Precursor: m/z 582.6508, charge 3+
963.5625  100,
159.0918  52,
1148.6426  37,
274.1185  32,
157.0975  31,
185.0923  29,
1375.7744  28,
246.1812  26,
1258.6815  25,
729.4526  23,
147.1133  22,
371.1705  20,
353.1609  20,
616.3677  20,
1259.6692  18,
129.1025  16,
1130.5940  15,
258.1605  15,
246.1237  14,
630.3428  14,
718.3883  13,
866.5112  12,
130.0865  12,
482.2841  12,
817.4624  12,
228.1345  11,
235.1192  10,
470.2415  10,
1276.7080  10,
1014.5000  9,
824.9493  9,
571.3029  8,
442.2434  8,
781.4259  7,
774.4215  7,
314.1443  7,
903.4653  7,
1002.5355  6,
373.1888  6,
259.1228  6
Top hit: PSWVQGQPHLLQEVK (prob. 0.99)
PTMs: none; Molecular formula: C80H124N22O22; Backbone bonds with an ion: 11 of 14; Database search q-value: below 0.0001; Taxon: Sordaria macrospora
Annotated peaks:
129.1025 → y1-18
130.0865 → y1-17
147.1133 → y1
157.0975 → a2
159.0918 → immonium W
185.0923 → b2
228.1345 → internal VQ
235.1192 → internal PH
246.1237 → internal SW-28
246.1812 → y2
274.1185 → internal SW
314.1443 → internal QGQ
353.1609 → b3-18
371.1705 → b3
373.1888 → internal SWV
442.2434 → a4
470.2415 → b4
482.2841 → y8^2
616.3677 → y5
630.3428 → y11-17^2
718.3883 → internal PHLLQE
729.4526 → y6
781.4259 → y13^2
824.9493 → y14^2
866.5112 → y7
963.5625 → y8
1148.6426 → y10
1258.6815 → y11-18
1259.6692 → y11-17
1276.7080 → y11
1375.7744 → y12

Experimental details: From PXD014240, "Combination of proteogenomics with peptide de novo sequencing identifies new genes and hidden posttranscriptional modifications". The biological source of the sample is Sordaria macrospora. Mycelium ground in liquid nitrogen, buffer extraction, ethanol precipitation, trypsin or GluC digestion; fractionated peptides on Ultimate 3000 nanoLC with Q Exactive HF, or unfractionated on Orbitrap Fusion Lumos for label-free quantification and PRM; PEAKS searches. Sample conditions: strain: R19027 (wild type); genotype: wild type; genome: PRJNA391581; material: mycelium; time: 7 days; medium: BMM liquid medium; method: trypsin digestion, pH 8. The proteins underwent trypsin digestion.